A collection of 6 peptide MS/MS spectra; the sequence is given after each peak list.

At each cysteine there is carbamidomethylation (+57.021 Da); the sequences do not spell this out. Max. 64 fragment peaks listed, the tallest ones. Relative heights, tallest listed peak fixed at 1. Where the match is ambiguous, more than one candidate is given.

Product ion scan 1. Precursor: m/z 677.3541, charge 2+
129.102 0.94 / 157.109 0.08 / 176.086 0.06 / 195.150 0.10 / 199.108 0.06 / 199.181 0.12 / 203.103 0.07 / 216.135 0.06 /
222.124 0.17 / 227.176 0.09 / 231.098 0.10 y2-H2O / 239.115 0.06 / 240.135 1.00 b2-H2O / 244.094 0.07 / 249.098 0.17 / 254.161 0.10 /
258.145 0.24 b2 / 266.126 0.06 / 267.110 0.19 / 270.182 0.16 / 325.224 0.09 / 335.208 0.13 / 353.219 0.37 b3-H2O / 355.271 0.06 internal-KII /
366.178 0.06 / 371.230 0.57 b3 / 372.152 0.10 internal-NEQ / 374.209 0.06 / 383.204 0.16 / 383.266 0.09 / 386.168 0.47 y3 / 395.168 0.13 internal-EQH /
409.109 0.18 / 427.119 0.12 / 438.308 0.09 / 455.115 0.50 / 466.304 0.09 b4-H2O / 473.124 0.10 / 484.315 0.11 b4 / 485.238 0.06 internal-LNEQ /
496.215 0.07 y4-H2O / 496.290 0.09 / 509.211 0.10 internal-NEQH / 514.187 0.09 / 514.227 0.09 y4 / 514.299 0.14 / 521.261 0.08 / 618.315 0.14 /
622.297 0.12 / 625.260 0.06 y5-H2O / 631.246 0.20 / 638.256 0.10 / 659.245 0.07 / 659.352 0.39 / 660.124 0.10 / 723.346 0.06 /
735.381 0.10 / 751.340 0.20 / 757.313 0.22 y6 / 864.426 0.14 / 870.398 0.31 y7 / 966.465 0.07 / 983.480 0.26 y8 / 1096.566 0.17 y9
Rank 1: EKIILNEQHET
Chance of being right: 0.99
Molecular formula: C58H96N16O21
Calculated monoisotopic mass: 1352.6936 Da
Mass error: +0.0 ppm
Cleavages seen: 6 of 10

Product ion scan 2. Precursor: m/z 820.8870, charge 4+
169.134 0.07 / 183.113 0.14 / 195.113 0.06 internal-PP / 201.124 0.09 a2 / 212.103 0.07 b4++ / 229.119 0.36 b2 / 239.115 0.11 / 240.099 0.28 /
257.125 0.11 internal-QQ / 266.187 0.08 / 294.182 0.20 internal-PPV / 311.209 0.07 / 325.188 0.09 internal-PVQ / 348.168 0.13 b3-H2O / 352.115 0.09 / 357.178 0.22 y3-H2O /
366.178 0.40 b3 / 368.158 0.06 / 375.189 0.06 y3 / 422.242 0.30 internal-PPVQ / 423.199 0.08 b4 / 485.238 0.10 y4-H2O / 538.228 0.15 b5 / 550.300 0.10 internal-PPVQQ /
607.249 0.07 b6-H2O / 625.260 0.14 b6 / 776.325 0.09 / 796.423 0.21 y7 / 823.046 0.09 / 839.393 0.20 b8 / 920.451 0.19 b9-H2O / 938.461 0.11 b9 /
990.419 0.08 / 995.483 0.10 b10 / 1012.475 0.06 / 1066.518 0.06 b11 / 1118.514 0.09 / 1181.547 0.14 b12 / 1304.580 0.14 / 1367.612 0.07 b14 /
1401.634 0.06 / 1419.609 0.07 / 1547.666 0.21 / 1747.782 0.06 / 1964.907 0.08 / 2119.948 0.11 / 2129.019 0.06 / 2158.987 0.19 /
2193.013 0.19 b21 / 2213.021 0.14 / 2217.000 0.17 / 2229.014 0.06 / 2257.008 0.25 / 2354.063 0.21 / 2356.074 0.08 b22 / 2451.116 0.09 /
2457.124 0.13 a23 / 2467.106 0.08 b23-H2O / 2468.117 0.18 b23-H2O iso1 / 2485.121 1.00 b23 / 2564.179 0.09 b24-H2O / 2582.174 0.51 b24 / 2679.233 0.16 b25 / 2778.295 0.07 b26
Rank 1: DLHGDSITVGADGEKVDRPDDYEPPVQQEV
Chance of being right: 0.99
Molecular formula: C139H214N38O54
Calculated monoisotopic mass: 3279.5168 Da
Mass error: +0.7 ppm
Cleavages seen: 18 of 29

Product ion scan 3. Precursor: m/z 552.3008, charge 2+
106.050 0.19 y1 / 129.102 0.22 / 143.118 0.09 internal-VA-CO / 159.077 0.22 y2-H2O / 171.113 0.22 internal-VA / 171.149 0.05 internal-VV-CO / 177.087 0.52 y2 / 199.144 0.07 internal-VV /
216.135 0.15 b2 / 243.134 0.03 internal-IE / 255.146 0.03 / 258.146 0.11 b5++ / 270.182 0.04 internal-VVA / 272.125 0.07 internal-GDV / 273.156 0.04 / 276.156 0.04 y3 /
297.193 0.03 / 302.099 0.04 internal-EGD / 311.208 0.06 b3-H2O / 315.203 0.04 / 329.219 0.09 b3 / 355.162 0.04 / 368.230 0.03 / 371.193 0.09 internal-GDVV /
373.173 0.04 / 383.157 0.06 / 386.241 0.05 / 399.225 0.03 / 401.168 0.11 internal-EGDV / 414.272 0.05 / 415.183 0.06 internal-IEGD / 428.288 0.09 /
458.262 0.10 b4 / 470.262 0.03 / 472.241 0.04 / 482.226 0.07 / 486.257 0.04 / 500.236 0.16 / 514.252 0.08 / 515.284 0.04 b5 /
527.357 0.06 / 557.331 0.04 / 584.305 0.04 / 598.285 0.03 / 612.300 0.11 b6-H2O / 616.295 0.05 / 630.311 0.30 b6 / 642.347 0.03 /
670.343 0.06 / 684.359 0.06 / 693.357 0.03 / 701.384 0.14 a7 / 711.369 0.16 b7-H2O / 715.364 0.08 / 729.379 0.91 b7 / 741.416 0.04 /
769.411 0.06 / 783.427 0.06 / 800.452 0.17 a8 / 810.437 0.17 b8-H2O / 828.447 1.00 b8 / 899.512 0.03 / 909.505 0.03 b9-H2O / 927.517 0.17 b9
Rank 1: SKIEGDVVVAS
Chance of being right: 0.99
Molecular formula: C47H82N12O18
Calculated monoisotopic mass: 1102.5870 Da
Mass error: +0.0 ppm
Cleavages seen: 9 of 10

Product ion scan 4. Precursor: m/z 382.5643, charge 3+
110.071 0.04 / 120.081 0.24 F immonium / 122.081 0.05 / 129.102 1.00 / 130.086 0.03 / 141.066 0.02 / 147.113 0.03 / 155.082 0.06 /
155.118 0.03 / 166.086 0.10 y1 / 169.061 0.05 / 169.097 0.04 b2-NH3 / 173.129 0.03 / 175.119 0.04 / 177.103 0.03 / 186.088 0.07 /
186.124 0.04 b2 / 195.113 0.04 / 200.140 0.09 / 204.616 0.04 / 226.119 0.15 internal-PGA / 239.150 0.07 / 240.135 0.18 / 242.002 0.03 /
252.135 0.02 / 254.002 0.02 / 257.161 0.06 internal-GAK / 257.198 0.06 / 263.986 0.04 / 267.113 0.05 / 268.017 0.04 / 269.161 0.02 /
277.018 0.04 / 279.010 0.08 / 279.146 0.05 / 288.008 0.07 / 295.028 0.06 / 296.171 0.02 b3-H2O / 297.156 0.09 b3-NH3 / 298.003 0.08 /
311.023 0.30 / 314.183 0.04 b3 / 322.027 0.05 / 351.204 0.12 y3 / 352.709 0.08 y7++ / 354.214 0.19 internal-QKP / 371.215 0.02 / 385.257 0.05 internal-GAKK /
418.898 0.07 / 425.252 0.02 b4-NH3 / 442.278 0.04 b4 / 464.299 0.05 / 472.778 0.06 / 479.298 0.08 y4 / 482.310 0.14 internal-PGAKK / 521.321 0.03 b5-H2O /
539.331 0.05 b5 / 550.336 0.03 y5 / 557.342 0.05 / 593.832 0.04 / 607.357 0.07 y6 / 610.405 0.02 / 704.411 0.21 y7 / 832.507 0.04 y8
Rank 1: KGQKPGAKKGF
Chance of being right: 0.99
Molecular formula: C52H88N16O13
Calculated monoisotopic mass: 1144.6717 Da
Mass error: -0.5 ppm
Cleavages seen: 8 of 10

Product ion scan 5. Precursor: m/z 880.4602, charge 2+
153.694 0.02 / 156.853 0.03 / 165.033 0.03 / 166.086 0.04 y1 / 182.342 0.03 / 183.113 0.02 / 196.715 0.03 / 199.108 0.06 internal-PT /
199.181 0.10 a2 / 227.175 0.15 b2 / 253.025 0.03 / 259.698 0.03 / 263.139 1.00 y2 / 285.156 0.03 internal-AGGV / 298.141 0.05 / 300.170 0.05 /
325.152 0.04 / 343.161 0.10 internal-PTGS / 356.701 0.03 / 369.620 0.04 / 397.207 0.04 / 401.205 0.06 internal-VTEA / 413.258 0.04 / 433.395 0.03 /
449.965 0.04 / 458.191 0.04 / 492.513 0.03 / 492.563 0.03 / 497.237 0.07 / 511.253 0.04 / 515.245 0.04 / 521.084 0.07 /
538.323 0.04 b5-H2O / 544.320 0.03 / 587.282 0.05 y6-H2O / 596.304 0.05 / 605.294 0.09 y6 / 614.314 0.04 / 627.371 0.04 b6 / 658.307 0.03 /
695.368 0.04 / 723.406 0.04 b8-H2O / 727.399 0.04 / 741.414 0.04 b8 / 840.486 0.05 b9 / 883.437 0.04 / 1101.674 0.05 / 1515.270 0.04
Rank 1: IIVTEAGGVVTDPTGSPF
Chance of being right: 0.90
Molecular formula: C79H126N18O27
Calculated monoisotopic mass: 1758.9040 Da
Mass error: +1.1 ppm
Cleavages seen: 7 of 17

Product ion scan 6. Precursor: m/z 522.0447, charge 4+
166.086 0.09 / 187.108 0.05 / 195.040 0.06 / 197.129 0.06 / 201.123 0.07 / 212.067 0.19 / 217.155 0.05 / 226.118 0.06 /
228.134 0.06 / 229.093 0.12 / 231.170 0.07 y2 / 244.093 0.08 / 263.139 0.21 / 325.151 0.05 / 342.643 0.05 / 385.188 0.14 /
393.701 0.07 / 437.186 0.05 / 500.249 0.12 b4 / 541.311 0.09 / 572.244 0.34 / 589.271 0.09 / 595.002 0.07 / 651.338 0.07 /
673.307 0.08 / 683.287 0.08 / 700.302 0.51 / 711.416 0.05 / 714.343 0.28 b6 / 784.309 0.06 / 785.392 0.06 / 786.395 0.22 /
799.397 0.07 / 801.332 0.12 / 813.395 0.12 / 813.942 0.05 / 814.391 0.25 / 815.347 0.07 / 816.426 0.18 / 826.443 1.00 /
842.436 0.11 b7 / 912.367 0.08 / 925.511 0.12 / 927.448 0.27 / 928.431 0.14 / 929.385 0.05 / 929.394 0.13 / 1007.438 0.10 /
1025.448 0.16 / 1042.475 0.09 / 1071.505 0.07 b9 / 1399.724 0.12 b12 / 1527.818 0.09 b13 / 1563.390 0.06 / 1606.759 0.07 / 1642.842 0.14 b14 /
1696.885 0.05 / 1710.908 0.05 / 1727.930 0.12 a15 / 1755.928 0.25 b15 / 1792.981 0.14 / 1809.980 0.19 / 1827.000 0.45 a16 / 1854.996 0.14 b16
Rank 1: DRVEVDKNDKTVKDLVVL
Chance of being right: 0.99
Molecular formula: C90H157N25O31
Calculated monoisotopic mass: 2084.1477 Da
Mass error: +0.9 ppm
Cleavages seen: 9 of 17

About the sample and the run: Sample source (organism): Caenorhabditis elegans. The study asks whether the disordered C-terminal domain of the synaptonemal complex protein SYP-4 carries phosphorylation sites that regulate meiotic crossovers in C. elegans. HA-tagged SYP-4 was immunoprecipitated from meiotic nuclei of synchronised young adults (three biological replicates; two trypsin-digested, one chymotrypsin-digested) and analysed for phosphosites. There are no treatment or genotype comparisons. Proteins were cut into peptides with chymotrypsin.